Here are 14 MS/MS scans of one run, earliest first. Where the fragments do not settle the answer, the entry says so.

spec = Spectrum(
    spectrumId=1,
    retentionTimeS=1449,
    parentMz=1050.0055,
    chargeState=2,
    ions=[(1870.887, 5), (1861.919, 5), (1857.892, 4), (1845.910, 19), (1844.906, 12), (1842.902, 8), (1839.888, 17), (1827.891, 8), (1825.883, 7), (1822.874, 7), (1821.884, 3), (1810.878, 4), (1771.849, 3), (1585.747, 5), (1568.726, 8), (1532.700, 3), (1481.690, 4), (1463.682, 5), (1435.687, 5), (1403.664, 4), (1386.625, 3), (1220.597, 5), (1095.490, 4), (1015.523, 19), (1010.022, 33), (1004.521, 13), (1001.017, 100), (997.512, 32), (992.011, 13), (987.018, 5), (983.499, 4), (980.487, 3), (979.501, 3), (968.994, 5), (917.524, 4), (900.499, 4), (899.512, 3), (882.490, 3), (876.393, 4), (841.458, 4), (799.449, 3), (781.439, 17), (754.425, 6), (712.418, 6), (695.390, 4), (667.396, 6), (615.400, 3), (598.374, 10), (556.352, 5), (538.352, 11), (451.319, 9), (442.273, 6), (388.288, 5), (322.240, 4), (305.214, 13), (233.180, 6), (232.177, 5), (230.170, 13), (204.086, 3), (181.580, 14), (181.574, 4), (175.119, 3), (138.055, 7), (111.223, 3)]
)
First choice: [TMTpro]-HRNS[Phospho]TDYSSESK[TMTpro]
Match probability: 90%
Could also be: [TMTpro]-HRNST[Phospho]DYSSESK[TMTpro] (10%)
The peaks do not settle the modification site.
Chemical formula: C72[13C]14H138N21[15N]4O33P; Error: -0.6 ppm; Organism: Mus musculus
Fragment ions for the first candidate: 451.32 y1; 538.35 y2; 667.40 y3; 754.43 y4; 841.46 y5; 1004.52 y6; 1220.60 y8; 442.27 b1; 598.37 b2; 712.42 b3; 1095.49 b6; 1403.66 y10-H3PO4; 695.39 b3-NH3; 781.44 b4-H3PO4; 882.49 b5-H3PO4; 997.51 b6-H3PO4; 1463.68 b10-H3PO4; 1001.02 precursor-H3PO4^2; 305.21 whole tag

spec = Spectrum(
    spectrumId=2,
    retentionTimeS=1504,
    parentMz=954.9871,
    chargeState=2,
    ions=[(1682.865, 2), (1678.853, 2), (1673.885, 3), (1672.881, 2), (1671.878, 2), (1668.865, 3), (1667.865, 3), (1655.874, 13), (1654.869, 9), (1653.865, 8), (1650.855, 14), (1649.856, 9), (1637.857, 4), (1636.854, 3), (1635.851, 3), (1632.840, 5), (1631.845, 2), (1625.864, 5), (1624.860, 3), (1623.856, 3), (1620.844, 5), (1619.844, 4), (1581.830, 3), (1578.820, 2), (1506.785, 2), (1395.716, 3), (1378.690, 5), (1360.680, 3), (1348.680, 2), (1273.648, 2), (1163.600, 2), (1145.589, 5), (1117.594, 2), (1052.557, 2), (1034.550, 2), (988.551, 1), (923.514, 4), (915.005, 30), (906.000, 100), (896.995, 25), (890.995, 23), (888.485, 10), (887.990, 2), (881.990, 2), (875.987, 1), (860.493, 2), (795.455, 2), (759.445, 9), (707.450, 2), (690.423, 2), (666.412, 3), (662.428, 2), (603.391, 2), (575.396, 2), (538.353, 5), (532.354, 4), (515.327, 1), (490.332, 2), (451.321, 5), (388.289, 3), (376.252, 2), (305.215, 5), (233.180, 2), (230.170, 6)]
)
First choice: [TMTpro]-ARASS[Phospho]EGAEQSK[TMTpro]
Match probability: 95%
Chemical formula: C63[13C]14H132N19[15N]4O30P; Error: -0.1 ppm; Organism: Mus musculus
Fragment ions: 451.32 y1; 538.35 y2; 666.41 y3; 795.46 y4; 923.51 y6; 1052.56 y7; 376.25 b1; 532.35 b2; 603.39 b3; 690.42 b4; 1034.55 y7-H2O; 515.33 b2-NH3; 759.45 b5-H3PO4; 888.49 b6-H3PO4; 1145.59 b9-H3PO4; 1273.65 b10-H3PO4; 1360.68 b11-H3PO4; 575.40 a3; 662.43 a4; 906.00 precursor-H3PO4^2; 305.22 whole tag

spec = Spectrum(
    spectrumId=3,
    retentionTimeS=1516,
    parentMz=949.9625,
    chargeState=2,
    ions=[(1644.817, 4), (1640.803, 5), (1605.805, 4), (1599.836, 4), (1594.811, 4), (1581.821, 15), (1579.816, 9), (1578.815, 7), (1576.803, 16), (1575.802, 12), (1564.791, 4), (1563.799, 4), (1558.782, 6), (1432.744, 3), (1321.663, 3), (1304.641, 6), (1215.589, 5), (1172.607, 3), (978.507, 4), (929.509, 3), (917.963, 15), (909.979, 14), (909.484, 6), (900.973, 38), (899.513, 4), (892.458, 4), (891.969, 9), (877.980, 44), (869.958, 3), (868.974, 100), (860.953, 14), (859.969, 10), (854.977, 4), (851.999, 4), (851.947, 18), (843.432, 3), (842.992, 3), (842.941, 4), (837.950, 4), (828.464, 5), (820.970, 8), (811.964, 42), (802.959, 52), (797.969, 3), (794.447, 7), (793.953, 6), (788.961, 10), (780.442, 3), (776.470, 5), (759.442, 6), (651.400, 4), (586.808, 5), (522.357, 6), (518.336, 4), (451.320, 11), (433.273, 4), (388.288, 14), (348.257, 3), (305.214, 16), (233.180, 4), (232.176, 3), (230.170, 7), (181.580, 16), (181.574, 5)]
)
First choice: [TMTpro]-QSM[Oxidation]RS[Phospho]EEEAK[TMTpro]
Match probability: 65%
Could also be: [TMTpro]-QS[Phospho]M[Oxidation]RSEEEAK[TMTpro] (25%)
The peaks do not settle the modification site.
Organism: Mus musculus
Fragment ions for the first candidate: 451.32 y1; 522.36 y2; 651.40 y3; 780.44 y4; 909.48 y5; 433.27 b1; 978.51 y6-H3PO4; 759.44 b4-CH4SO; 892.46 b5-H3PO4; 900.97 precursor-H3PO4^2; 917.96 precursor-CH4SO^2; 305.21 whole tag

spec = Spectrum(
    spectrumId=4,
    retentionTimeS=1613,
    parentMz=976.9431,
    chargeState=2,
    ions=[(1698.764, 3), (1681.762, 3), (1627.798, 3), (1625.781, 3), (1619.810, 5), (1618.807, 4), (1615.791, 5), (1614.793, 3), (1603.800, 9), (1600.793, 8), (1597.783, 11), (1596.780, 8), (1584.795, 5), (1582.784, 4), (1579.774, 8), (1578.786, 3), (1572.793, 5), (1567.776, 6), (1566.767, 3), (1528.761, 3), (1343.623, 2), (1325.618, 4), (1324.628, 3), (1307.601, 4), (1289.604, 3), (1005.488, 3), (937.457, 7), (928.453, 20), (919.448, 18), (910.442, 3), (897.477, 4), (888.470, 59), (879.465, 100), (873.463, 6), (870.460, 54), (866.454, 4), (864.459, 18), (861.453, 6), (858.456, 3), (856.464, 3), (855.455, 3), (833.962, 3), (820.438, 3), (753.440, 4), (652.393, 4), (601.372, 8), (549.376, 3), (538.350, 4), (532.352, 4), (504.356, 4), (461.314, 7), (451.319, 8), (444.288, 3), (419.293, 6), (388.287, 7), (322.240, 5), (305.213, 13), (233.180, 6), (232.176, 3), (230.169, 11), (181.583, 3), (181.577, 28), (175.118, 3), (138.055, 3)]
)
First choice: [TMTpro]-RASC[Carbamidomethyl]SS[Phospho]S[Phospho]TGGSK[TMTpro]
Match probability: 35%
Could also be: [TMTpro]-RAS[Phospho]C[Carbamidomethyl]SSS[Phospho]TGGSK[TMTpro] (15%); [TMTpro]-RAS[Phospho]C[Carbamidomethyl]S[Phospho]SSTGGSK[TMTpro] (15%); [TMTpro]-RAS[Phospho]C[Carbamidomethyl]SS[Phospho]STGGSK[TMTpro] (10%); something unlisted (25%)
The peaks do not settle the modification site.
Fragment ions for the first candidate: 451.32 y1; 538.35 y2; 652.39 y4; 753.44 y5; 461.31 b1; 532.35 b2; 601.37 b3-H2O; 504.36 a2; 305.21 whole tag

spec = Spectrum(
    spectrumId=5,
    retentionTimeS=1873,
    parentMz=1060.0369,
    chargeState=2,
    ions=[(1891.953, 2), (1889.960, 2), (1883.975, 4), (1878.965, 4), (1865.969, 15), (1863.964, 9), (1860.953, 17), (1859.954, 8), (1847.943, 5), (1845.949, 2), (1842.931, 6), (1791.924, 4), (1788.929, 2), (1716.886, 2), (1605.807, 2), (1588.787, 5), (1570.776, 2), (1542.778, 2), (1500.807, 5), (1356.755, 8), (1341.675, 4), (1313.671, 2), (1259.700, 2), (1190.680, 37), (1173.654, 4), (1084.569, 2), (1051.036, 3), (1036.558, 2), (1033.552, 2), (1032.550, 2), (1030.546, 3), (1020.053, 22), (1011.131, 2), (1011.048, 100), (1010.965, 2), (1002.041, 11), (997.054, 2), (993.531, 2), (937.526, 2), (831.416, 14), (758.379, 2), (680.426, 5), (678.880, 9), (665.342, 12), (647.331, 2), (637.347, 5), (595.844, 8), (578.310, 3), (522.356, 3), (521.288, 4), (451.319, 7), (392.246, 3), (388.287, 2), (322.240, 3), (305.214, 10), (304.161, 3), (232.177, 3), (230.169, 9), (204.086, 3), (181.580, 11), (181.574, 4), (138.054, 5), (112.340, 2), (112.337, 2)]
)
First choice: [TMTpro]-SEGSPS[Phospho]PRQESAAK[TMTpro]
Match probability: 99%
Chemical formula: C73[13C]14H146N21[15N]4O33P; Error: -0.5 ppm
Fragment ions: 451.32 y1; 522.36 y2; 680.43 y4; 937.53 y6; 1190.68 y8; 595.84 y8^2; 392.25 b1; 521.29 b2; 578.31 b3; 665.34 b4; 1173.65 y8-NH3; 1259.70 y9-H3PO4; 1356.76 y10-H3PO4; 678.88 y10-H3PO4^2; 1500.81 y12-H3PO4; 647.33 b4-H2O; 831.42 b6-H3PO4; 1084.57 b8-H3PO4; 1341.68 b10-H3PO4; 1570.78 b13-H3PO4; 637.35 a4; 1011.05 precursor-H3PO4^2; 1051.04 precursor-H2O^2; 305.21 whole tag

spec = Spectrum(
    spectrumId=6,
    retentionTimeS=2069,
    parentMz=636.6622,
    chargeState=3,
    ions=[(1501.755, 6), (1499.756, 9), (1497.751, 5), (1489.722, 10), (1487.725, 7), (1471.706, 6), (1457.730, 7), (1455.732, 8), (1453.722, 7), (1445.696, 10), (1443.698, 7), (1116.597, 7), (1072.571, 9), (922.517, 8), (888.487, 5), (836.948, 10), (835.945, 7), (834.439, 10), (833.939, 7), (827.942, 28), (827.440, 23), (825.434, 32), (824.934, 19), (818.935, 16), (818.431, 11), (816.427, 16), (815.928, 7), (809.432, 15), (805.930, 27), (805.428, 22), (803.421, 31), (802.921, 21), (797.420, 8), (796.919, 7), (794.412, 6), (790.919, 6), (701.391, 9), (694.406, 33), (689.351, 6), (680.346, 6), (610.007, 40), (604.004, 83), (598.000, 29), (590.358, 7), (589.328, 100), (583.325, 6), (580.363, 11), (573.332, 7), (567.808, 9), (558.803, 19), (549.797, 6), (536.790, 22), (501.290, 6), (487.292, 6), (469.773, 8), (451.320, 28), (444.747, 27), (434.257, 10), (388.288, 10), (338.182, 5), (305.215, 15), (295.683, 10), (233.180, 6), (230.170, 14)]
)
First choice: [TMTpro]-ERQTS[Phospho]LDNEK[TMTpro]
Match probability: 80%
Could also be: [TMTpro]-ERQT[Phospho]SLDNEK[TMTpro] (15%)
The peaks do not settle the modification site.
Organism: Mus musculus
Fragment ions for the first candidate: 451.32 y1; 580.36 y2; 694.41 y3; 809.43 y4; 922.52 y5; 434.26 b1; 590.36 b2; 295.68 b2^2; 573.33 b2-NH3; 701.39 b3-NH3; 888.49 b5-H3PO4; 444.75 b5-H3PO4^2; 501.29 b6-H3PO4^2; 1116.60 b7-H3PO4; 558.80 b7-H3PO4^2; 680.35 b9-H3PO4^2; 604.00 precursor-H3PO4^3; 305.22 whole tag

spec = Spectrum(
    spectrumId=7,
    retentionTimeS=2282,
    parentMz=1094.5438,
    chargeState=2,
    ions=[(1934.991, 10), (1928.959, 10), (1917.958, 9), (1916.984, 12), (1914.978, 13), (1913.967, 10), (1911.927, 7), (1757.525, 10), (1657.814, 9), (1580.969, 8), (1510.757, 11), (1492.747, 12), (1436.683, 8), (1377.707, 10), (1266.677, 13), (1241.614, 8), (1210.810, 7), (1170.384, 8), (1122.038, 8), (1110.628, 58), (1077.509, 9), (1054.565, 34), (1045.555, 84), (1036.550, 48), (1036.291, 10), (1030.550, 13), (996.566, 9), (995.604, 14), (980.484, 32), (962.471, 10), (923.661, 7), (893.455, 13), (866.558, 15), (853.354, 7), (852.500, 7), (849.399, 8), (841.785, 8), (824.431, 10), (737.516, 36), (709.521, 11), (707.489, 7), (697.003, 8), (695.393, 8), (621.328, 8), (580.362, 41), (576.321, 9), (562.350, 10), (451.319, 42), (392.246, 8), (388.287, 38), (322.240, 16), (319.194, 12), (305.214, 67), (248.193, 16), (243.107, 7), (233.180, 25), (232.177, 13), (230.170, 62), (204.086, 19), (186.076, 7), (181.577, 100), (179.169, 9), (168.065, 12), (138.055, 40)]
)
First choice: [TMTpro]-K[TMTpro]EEDSS[Phospho]EDEK[TMTpro]
Match probability: 95%
Chemical formula: C70[13C]21H150N15[15N]6O37P; Error: -1.6 ppm; Organism: Mus musculus
Fragment ions: 451.32 y1; 580.36 y2; 695.39 y3; 824.43 y4; 737.52 b1; 866.56 b2; 995.60 b3; 1110.63 b4; 562.35 y2-H2O; 893.46 y5-H3PO4; 980.48 y6-H3PO4; 1266.68 b6-H3PO4; 1510.76 b8-H3PO4; 709.52 a1; 1045.56 precursor-H3PO4^2; 305.21 whole tag

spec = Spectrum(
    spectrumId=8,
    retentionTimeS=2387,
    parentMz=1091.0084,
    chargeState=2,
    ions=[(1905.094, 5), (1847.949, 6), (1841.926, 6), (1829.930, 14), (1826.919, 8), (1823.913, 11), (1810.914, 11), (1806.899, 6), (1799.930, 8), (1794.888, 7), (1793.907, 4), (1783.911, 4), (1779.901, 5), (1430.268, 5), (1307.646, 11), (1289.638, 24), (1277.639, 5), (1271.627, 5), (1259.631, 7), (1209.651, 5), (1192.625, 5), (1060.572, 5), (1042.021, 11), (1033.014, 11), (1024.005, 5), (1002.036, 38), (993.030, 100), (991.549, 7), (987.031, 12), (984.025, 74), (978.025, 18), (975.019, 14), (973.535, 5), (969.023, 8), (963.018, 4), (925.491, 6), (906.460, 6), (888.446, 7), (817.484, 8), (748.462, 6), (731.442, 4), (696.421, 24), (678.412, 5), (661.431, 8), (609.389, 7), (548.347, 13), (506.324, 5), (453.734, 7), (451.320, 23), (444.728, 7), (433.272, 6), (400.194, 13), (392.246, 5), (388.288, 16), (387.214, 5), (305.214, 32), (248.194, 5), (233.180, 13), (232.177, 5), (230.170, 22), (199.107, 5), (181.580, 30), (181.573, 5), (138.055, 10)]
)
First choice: [TMTpro]-SRLSS[Phospho]SSS[Phospho]NDSGTK[TMTpro]
Match probability: 35%
Could also be: [TMTpro]-SRLSSSS[Phospho]S[Phospho]NDSGTK[TMTpro] (25%); [TMTpro]-SRLSSS[Phospho]SS[Phospho]NDSGTK[TMTpro] (15%); [TMTpro]-SRLSS[Phospho]SSSNDS[Phospho]GTK[TMTpro] (5%); something unlisted (20%)
The peaks do not settle the modification site.
Fragment ions for the first candidate: 451.32 y1; 609.39 y3; 696.42 y4; 925.49 y6; 392.25 b1; 548.35 b2; 661.43 b3; 748.46 b4; 678.41 y4-H2O; 731.44 b4-NH3; 817.48 b5-H3PO4; 991.55 b7-H3PO4; 1042.02 precursor-H3PO4^2; 305.21 whole tag

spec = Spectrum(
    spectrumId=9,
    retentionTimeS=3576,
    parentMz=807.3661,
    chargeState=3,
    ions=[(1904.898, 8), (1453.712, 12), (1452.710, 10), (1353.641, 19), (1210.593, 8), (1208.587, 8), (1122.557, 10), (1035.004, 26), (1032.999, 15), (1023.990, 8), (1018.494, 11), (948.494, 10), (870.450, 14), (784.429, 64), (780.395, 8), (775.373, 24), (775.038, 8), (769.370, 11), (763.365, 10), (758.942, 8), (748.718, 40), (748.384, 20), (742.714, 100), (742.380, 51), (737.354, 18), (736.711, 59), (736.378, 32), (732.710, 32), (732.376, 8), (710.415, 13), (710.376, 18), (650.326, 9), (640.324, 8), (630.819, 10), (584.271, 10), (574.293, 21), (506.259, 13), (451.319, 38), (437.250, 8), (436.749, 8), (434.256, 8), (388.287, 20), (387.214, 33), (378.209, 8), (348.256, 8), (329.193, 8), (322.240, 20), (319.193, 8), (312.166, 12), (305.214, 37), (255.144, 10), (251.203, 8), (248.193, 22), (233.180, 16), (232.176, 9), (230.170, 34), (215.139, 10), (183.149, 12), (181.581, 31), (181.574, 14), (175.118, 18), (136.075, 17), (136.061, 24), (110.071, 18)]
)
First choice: [TMTpro]-SRSSS[Phospho]VGS[Phospho]SSSYPISSAGPR
Match probability: 10%
Could also be: [TMTpro]-SRSS[Phospho]S[Phospho]VGSSSSYPISSAGPR (10%); [TMTpro]-SRSS[Phospho]SVGS[Phospho]SSSYPISSAGPR (5%); [TMTpro]-SRS[Phospho]SSVGS[Phospho]SSSYPISSAGPR (5%); something unlisted (70%)
The peaks do not settle the modification site.
Fragment ions for the first candidate: 175.12 y1; 329.19 y3; 574.29 y6; 784.43 y8; 1208.59 y12; 255.14 y2-NH3; 312.17 y3-NH3; 136.08 imm Y; 305.21 whole tag

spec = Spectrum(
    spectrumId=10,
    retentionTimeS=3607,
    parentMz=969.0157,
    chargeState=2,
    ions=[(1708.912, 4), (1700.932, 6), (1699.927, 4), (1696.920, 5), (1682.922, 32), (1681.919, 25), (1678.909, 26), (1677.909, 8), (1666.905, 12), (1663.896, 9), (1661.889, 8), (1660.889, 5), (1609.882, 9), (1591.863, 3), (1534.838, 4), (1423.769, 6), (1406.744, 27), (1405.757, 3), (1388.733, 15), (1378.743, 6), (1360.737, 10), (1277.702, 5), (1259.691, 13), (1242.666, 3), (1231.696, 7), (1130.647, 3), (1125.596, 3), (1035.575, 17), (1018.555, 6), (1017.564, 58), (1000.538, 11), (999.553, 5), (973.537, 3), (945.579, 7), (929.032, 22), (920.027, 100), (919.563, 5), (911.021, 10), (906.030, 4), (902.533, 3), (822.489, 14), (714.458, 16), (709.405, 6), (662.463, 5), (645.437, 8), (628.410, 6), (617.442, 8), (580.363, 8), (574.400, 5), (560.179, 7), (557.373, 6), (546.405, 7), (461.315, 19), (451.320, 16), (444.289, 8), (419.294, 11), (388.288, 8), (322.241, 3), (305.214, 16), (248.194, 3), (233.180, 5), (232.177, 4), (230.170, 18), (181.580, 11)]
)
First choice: [TMTpro]-RLAS[Phospho]TSDIEEK[TMTpro]
Match probability: 90%
Could also be: [TMTpro]-RLASTS[Phospho]DIEEK[TMTpro] (5%)
The peaks do not settle the modification site.
Chemical formula: C67[13C]14H140N17[15N]4O30P; Error: +0.2 ppm; Organism: Mus musculus
Fragment ions for the first candidate: 451.32 y1; 580.36 y2; 709.41 y3; 822.49 y4; 1125.60 y7; 461.32 b1; 574.40 b2; 645.44 b3; 1378.74 y10-H3PO4; 557.37 b2-NH3; 628.41 b3-NH3; 714.46 b4-H3PO4; 902.53 b6-H3PO4; 1017.56 b7-H3PO4; 1130.65 b8-H3PO4; 1259.69 b9-H3PO4; 1388.73 b10-H3PO4; 546.41 a2; 617.44 a3; 920.03 precursor-H3PO4^2; 305.21 whole tag

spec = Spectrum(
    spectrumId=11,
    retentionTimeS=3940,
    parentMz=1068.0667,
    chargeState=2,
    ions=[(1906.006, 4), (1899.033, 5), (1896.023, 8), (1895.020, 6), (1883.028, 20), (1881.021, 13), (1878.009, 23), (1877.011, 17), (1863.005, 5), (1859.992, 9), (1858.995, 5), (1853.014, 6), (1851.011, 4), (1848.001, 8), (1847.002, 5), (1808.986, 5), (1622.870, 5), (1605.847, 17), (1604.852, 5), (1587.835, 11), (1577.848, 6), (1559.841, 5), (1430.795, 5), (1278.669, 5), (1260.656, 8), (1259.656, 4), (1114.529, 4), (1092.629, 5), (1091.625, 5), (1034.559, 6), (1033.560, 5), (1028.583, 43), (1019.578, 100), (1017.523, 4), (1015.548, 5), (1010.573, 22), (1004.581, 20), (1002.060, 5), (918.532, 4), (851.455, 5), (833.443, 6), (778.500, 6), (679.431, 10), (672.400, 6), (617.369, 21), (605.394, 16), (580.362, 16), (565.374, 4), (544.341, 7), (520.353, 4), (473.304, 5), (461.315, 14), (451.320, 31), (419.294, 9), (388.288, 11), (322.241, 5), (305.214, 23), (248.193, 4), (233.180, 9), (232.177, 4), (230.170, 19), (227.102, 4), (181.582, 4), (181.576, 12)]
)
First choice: [TMTpro]-RSSSELS[Phospho]PEVVEK[TMTpro]
Match probability: 45%
Could also be: [TMTpro]-RSS[Phospho]SELSPEVVEK[TMTpro] (25%); [TMTpro]-RSSS[Phospho]ELSPEVVEK[TMTpro] (15%); [TMTpro]-RS[Phospho]SSELSPEVVEK[TMTpro] (15%)
The peaks do not settle the modification site.
Organism: Mus musculus
Fragment ions for the first candidate: 451.32 y1; 580.36 y2; 679.43 y3; 778.50 y4; 461.32 b1; 851.46 b5; 617.37 b3-H2O; 833.44 b5-H2O; 1033.56 b7-H3PO4; 1259.66 b9-H3PO4; 520.35 a2; 305.21 whole tag; 1034.56 b7-H3PO4 iso1

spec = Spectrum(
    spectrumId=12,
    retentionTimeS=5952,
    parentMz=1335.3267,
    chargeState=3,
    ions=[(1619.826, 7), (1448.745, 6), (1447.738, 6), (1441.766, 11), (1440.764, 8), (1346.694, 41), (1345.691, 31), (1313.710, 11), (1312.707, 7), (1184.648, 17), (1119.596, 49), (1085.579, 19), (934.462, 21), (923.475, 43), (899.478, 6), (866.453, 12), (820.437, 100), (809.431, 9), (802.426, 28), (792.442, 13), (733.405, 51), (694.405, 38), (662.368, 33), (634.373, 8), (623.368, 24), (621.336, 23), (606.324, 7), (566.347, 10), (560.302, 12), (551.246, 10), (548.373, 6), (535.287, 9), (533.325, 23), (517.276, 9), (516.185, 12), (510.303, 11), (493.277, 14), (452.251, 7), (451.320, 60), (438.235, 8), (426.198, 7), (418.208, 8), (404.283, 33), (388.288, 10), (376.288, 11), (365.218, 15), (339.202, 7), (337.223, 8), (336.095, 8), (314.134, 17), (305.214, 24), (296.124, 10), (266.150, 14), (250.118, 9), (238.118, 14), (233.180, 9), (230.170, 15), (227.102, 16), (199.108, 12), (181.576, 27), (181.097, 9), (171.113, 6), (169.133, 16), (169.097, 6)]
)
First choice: [TMTpro]-VEEASPPAVQQPTDPAS[Phospho]PTVATTPEPVGGDAGDK[TMTpro]
Match probability: 50%
Could also be: [TMTpro]-VEEASPPAVQQPTDPASPTVATT[Phospho]PEPVGGDAGDK[TMTpro] (25%); [TMTpro]-VEEASPPAVQQPT[Phospho]DPASPTVATTPEPVGGDAGDK[TMTpro] (10%); [TMTpro]-VEEASPPAVQQPTDPASPT[Phospho]VATTPEPVGGDAGDK[TMTpro] (5%)
The peaks do not settle the modification site.
Organism: Mus musculus
Fragment ions for the first candidate: 451.32 y1; 566.35 y2; 623.37 y3; 694.41 y4; 809.43 y5; 866.45 y6; 923.48 y7; 1119.60 y9; 560.30 y9^2; 1345.69 y11; 404.28 b1; 533.33 b2; 662.37 b3; 733.41 b4; 820.44 b5; 1085.58 b8; 1184.65 b9; 1312.71 b10; 1440.76 b11; 802.43 b5-H2O; 899.48 b6-H2O; 376.29 a1; 634.37 a3; 792.44 a5; 169.10 int(PA); 171.11 int(AV); 181.10 int(PT-H2O); 199.11 int(PT); 227.10 int(PE); 266.15 int(PPA); 296.12 int(PTD-H2O); 314.13 int(PTD); 336.10 int(PAS[Phospho]); 365.22 int(PPAV); 426.20 int(PVGGD); 493.28 int(PPAVQ); 621.34 int(PPAVQQ); 305.21 whole tag; 1313.71 b10 iso1; 1346.69 y11 iso1; 1441.77 b11 iso1

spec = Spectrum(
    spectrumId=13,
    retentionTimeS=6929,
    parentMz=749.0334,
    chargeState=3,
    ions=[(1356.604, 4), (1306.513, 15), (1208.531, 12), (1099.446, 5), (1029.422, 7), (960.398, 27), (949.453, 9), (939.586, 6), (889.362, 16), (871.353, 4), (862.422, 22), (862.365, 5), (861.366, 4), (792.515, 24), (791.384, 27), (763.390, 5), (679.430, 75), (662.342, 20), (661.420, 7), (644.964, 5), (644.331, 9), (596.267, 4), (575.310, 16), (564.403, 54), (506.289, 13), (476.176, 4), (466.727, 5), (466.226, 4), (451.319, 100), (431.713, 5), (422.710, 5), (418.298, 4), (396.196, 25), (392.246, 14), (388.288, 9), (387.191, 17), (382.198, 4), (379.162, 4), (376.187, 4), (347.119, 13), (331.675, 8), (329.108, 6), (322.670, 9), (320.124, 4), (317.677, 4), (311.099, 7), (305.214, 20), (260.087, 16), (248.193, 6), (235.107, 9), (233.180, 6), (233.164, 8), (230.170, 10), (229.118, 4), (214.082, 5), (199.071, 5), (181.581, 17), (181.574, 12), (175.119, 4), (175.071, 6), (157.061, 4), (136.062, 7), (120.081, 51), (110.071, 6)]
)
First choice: [TMTpro]-SNS[Phospho]SEASSGDFLDLK[TMTpro]
Match probability: 90%
Could also be: [TMTpro]-SNSS[Phospho]EASSGDFLDLK[TMTpro] (5%)
The peaks do not settle the modification site.
Chemical formula: C80[13C]14H152N19[15N]4O37P; Error: -1.1 ppm; Organism: Mus musculus
Fragment ions for the first candidate: 451.32 y1; 564.40 y2; 679.43 y3; 792.52 y4; 939.59 y5; 392.25 b1; 506.29 b2; 889.36 b5; 960.40 b6; 1306.51 b10; 661.42 y3-H2O; 575.31 b3-H3PO4; 662.34 b4-H3PO4; 791.38 b5-H3PO4; 871.35 b5-H2O; 862.42 b6-H3PO4; 949.45 b7-H3PO4; 1029.42 b7-H2O; 1208.53 b10-H3PO4; 861.37 a5; 157.06 int(SS-H2O); 175.07 int(SS); 229.12 int(LD); 260.09 int(SGD); 320.12 int(GDF); 347.12 int(SSGD); 376.19 int(DFL); 120.08 imm F; 305.21 whole tag

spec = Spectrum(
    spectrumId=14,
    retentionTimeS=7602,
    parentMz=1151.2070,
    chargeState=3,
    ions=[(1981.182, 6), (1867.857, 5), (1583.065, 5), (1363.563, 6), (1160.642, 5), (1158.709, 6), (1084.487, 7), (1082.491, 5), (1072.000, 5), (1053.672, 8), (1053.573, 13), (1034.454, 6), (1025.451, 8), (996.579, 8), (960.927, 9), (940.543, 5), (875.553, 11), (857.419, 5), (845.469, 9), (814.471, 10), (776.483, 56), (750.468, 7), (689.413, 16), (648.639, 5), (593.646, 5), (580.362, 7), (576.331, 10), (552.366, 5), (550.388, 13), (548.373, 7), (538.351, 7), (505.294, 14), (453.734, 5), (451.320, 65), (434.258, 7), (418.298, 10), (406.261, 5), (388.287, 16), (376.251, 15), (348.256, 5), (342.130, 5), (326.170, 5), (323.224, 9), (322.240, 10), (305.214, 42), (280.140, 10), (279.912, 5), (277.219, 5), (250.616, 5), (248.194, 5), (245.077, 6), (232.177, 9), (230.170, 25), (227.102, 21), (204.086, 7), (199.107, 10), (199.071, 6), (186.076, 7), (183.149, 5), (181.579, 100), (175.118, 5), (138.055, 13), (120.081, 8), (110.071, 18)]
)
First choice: [TMTpro]-AEALS[Phospho]SLHGDDQDS[Phospho]EDEVLTVPEVK[TMTpro]
Match probability: 30%
Could also be: [TMTpro]-AEALSS[Phospho]LHGDDQDS[Phospho]EDEVLTVPEVK[TMTpro] (25%); [TMTpro]-AEALS[Phospho]SLHGDDQDSEDEVLT[Phospho]VPEVK[TMTpro] (10%); [TMTpro]-AEALSS[Phospho]LHGDDQDSEDEVLT[Phospho]VPEVK[TMTpro] (10%); something unlisted (25%)
The peaks do not settle the modification site.
Fragment ions for the first candidate: 451.32 y1; 550.39 y2; 776.48 y4; 875.55 y5; 376.25 b1; 505.29 b2; 576.33 b3; 689.41 b4; 845.47 b6-H3PO4; 348.26 a1; 326.17 int(VPE); 110.07 imm H; 305.21 whole tag

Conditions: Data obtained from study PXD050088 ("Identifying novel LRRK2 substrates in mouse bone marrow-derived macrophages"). Source organism: Mus musculus. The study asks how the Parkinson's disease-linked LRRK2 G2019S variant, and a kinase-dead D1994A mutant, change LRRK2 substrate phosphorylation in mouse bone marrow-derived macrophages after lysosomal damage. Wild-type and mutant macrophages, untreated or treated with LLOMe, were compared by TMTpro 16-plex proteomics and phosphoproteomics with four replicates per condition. Cells lysed in urea buffer, reduced, alkylated, digested with LysC and trypsin, TMTpro 16-plex labelled and pooled. Phosphopeptides enriched by sequential metal oxide affinity chromatography (SMOAC), basic reversed-phase fractionated, analysed on an Orbitrap Eclipse with HCD MS2 or SPS MS3. The digesting enzyme was trypsin. These are HCD spectra acquired on Orbitrap Eclipse.